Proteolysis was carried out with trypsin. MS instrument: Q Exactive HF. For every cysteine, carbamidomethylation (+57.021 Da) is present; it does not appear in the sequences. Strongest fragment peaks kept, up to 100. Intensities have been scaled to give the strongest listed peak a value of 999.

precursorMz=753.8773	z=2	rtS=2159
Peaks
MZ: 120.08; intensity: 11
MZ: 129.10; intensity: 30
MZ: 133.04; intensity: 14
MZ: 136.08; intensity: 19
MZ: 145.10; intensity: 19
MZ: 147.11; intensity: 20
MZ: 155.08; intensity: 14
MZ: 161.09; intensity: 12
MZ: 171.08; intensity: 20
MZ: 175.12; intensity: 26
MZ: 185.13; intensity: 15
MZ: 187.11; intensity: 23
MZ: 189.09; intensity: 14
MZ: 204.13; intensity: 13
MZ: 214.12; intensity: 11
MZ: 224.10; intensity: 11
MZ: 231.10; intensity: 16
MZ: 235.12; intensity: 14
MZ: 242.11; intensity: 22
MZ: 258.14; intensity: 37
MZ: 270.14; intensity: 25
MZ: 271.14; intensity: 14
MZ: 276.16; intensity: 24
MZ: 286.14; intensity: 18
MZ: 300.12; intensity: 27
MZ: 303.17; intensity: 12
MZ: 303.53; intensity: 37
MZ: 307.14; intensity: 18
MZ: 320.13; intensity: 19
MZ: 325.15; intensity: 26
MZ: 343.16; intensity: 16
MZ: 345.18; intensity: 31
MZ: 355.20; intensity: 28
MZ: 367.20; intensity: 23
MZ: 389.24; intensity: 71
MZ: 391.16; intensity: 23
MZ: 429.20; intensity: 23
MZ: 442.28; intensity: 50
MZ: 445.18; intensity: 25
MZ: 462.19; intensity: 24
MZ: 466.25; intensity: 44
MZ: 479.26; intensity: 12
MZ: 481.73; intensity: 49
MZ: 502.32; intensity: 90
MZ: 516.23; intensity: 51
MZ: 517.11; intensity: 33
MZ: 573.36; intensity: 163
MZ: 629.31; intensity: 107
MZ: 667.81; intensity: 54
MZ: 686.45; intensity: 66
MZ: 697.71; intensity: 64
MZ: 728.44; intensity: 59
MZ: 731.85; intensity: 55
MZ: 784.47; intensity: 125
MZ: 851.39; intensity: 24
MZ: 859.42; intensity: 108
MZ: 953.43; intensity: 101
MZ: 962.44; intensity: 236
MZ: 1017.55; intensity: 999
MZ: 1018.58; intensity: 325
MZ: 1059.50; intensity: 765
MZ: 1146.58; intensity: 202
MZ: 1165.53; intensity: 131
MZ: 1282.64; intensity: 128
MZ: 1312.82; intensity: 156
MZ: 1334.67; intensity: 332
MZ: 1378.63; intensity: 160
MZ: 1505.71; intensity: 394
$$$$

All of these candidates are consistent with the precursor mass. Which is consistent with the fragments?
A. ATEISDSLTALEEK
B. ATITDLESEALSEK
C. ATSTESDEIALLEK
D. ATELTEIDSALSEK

ATSTESDEIALLEK, listed as C.

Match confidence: high, 99%
Peaks accounted for:
  129.10 y1-H2O
  145.10 a2
  147.11 y1
  155.08 b2-H2O
  242.11 b3-H2O
  258.14 y2-H2O
  276.16 y2
  343.16 b4-H2O
  389.24 y3
  429.20 internal DEIA
  502.32 y4
  573.36 y5
  686.45 y6
  1017.55 y9
  1146.58 y10
  1334.67 y12